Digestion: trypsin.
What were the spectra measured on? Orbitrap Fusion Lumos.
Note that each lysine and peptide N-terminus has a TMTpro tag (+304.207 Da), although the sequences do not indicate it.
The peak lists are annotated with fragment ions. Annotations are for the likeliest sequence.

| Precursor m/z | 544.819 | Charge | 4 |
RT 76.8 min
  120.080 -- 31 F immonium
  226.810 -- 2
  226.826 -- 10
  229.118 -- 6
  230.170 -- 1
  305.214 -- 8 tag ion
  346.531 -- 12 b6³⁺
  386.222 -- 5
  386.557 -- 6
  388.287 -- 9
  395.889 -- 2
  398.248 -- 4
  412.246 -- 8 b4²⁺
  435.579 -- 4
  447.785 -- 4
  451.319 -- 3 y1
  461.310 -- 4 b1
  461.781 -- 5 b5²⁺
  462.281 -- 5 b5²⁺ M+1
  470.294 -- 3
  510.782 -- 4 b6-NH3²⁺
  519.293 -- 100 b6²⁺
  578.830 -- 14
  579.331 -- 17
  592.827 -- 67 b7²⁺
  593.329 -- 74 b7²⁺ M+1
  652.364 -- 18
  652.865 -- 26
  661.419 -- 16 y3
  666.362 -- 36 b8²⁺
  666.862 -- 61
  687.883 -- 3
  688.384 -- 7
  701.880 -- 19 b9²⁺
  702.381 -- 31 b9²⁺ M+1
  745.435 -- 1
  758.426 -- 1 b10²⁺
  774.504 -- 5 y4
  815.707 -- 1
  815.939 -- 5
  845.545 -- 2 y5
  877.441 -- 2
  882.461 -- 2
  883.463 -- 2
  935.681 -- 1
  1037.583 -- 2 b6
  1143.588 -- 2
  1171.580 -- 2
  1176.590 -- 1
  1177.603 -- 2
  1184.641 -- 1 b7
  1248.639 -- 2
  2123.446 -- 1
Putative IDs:
* RPQHVDFFALD(-18.01)LK 0.70
* none of these 0.30
Measured neutral mass: 2175.247 Da